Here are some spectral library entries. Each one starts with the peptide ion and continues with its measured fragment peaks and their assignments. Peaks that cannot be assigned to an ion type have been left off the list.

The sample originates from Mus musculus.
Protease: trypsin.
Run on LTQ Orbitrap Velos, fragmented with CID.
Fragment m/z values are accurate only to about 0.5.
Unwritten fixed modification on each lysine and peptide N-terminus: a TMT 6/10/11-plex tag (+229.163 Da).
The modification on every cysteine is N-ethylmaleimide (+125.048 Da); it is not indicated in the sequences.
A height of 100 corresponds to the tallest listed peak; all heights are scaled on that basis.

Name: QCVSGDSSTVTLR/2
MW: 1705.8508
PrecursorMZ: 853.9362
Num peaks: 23
358.2 11 b1
586.2 15 b2
657.4 7 a3
685.4 15 b3
763.4 100 y7
764.4 13 y7 13C
772.4 8 b4
845.0 27 p-H2O++
878.5 5 y8
935.5 8 y9
944.4 93 b6
945.4 13 b6 13C
1022.4 30 y10
1031.4 7 b7
1118.4 7 b8
1121.5 11 y11
1201.4 7 b9-H2O
1219.4 8 b9
1300.6 6 b10-H2O
1318.5 10 b10
1349.6 29 y12
1350.5 5 y12 13C
1419.6 8 b11
Chance of being right: 0.99